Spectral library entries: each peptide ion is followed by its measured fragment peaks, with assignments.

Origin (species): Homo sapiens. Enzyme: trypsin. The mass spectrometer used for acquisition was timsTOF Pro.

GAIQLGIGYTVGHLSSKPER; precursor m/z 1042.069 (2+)
259.174 : 21.86
299.177 : 26.05
336.174 : 31.75
355.234 : 20.97 [internal IQL]
357.180 : 21.26
363.167 : 22.45
370.209 : 99.13 [b4]
384.223 : 20.97
401.220 : 95.81 [y3]
410.209 : 24.56
410.222 : 22.16
412.256 : 32.65 [internal IQLG]
427.230 : 20.97
438.277 : 28.14
455.296 : 52.10 [a5]
465.258 : 29.95
483.236 : 25.16
483.294 : 87.72 [b5]
523.292 : 35.04 [b6-17]
525.340 : 28.14
533.306 : 22.45
540.318 : 82.07 [b6]
541.307 : 20.97
573.314 : 41.04
579.330 : 36.23
617.344 : 52.10
653.392 : 40.42 [b7]
653.410 : 25.16
668.338 : 21.26
683.426 : 23.66
698.378 : 24.56
699.238 : 28.75
703.380 : 100.00 [y6]
710.422 : 20.97 [b8]
733.391 : 20.66
816.457 : 52.10 [y7]
854.490 : 23.66
857.470 : 28.45 [y16^2]
861.488 : 23.95
862.965 : 25.76
912.981 : 20.66 [y17-17^2]
921.498 : 22.76 [y17^2]
922.486 : 33.24
922.500 : 28.45
953.509 : 31.14 [y8]
956.515 : 30.24 [b10-18]
978.536 : 77.59
1011.522 : 25.76
1011.540 : 46.42
1021.069 : 32.95
1026.572 : 27.26
1027.604 : 27.85
1033.044 : 22.45
1033.561 : 40.42 [precursor-17^2]
1044.483 : 21.26
1110.603 : 37.75
1210.652 : 25.16 [y11]
1228.631 : 23.66
1268.687 : 24.85
1374.734 : 23.36
1384.739 : 23.66
1430.729 : 58.41 [y13]
1430.761 : 29.05
1600.889 : 53.00
Reliability: 0.99

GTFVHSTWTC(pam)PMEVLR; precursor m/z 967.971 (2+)
288.136 : 18.85 [b3-18]
306.150 : 15.75 [b3]
465.228 : 13.11
504.281 : 19.83
514.277 : 74.91 [a5]
542.272 : 100.00 [b5]
590.251 : 14.54
617.232 : 48.68
617.278 : 56.97
618.224 : 24.47
629.306 : 93.62 [b6]
702.315 : 15.20
712.344 : 29.08 [b7-18]
729.329 : 13.66
729.381 : 41.33
730.314 : 44.18
732.311 : 16.08
735.331 : 29.32
744.404 : 58.72 [y6]
745.349 : 12.89
761.375 : 28.32
765.862 : 58.08 [y12^2]
766.366 : 63.56 [y12^2 13C]
786.416 : 45.49
830.906 : 15.65
831.420 : 14.66
843.399 : 21.81
845.407 : 14.11
853.892 : 13.78
888.931 : 14.11 [y14^2]
890.435 : 18.40
898.421 : 15.87 [b8-18]
912.444 : 14.43
916.456 : 30.85
918.418 : 13.88
918.458 : 33.61 [y7]
919.481 : 20.27
920.453 : 14.11
920.744 : 14.66
921.462 : 17.96
930.898 : 13.99
931.428 : 15.09
936.441 : 13.00
936.955 : 84.61
937.942 : 40.88
939.460 : 22.15 [y15^2]
949.951 : 25.34
958.443 : 20.60
958.962 : 72.15 [precursor-18^2]
960.445 : 28.21
969.903 : 14.21
999.462 : 36.03 [b9-18]
1019.498 : 32.06 [y8]
1020.503 : 50.13
1031.498 : 20.49
1087.522 : 15.20
1189.561 : 16.08
1191.495 : 17.41
1205.573 : 74.70 [y9]
1207.598 : 27.44
1306.596 : 13.11
1306.631 : 35.59 [y10]
1393.658 : 52.13 [y11]
1530.722 : 16.86 [y12]
Reliability: 0.99

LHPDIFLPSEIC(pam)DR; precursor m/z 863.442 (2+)
251.151 : 61.23 [b2]
261.134 : 7.08
298.264 : 6.92
310.216 : 13.41
326.168 : 12.07
357.251 : 11.38
367.232 : 11.96
424.221 : 25.22
468.248 : 17.22
473.244 : 29.67
474.236 : 7.67
504.212 : 7.83 [internal SEIC(pam)]
525.313 : 6.87
549.325 : 10.68
560.261 : 7.46 [y4-17]
570.291 : 8.10
575.838 : 8.64
576.317 : 12.93 [b5]
577.281 : 9.66 [y4]
585.335 : 6.81
586.327 : 32.57 [internal PDIFL]
594.259 : 12.45
611.331 : 7.03
621.811 : 7.03
638.821 : 9.92
670.298 : 7.19
670.314 : 28.92
694.375 : 7.35
695.360 : 11.16
723.383 : 20.98 [b6]
724.389 : 23.29
734.063 : 8.69
738.363 : 73.79 [y12^2]
739.860 : 7.94
740.411 : 9.61
755.887 : 13.14
756.376 : 8.74
757.363 : 7.99
790.415 : 7.30
793.359 : 12.39 [y6]
805.920 : 6.97
806.890 : 36.58 [y13^2]
806.911 : 7.83
823.402 : 10.03
836.467 : 34.94 [b7]
855.917 : 7.40
865.484 : 8.32
890.408 : 87.15 [y7]
911.427 : 7.03
959.482 : 7.73
1001.509 : 9.33
1003.486 : 31.91 [y8]
1022.502 : 7.62
1050.530 : 14.38
1056.531 : 24.31
1057.535 : 25.10
1084.530 : 6.92
1150.556 : 14.00 [y9]
1151.559 : 24.78
1235.601 : 8.10
1339.604 : 7.57
1340.625 : 13.62
1341.602 : 7.62
1475.717 : 100.00 [y12]
Reliability: 0.99

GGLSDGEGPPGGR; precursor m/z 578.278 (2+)
230.079 : 4.10
315.170 : 8.87 [b4]
326.187 : 4.05
339.204 : 4.54
341.145 : 4.98 [internal GEGP]
343.122 : 4.69
347.233 : 4.13
348.178 : 7.71
373.176 : 4.05
385.677 : 4.57
386.216 : 20.32 [y4]
389.132 : 10.00 [internal SDGE]
396.704 : 9.98
412.186 : 8.67 [b5-18]
425.210 : 5.85
428.706 : 30.88
429.716 : 4.13
431.193 : 5.67
442.246 : 4.75
457.215 : 8.48
462.729 : 5.00
464.708 : 4.57 [y10^2]
477.203 : 5.03
483.268 : 34.91 [y5]
499.255 : 8.07
514.218 : 5.67
520.258 : 5.80
523.266 : 9.18 [y6-17]
537.281 : 4.43
540.290 : 83.35 [y6]
560.761 : 6.19
564.276 : 4.36
569.274 : 14.44 [precursor-18^2]
570.256 : 8.28
588.267 : 9.26
601.289 : 5.85
646.294 : 6.45
669.333 : 19.01 [y7]
678.364 : 5.31
690.315 : 4.41
694.377 : 20.50
695.345 : 22.00
708.340 : 9.28 [y8-18]
713.335 : 4.51
726.353 : 100.00 [y8]
751.422 : 4.18
759.345 : 40.50
787.377 : 13.90
791.397 : 10.26
792.402 : 11.86
794.441 : 4.25
794.933 : 6.47
823.385 : 5.65
841.383 : 57.47 [y9]
849.413 : 13.61
852.417 : 4.51
856.395 : 20.40
910.400 : 5.62 [y10-18]
913.418 : 19.40
915.427 : 9.54
916.417 : 5.16
928.410 : 63.23 [y10]
984.437 : 4.41
985.464 : 4.64
Reliability: 0.99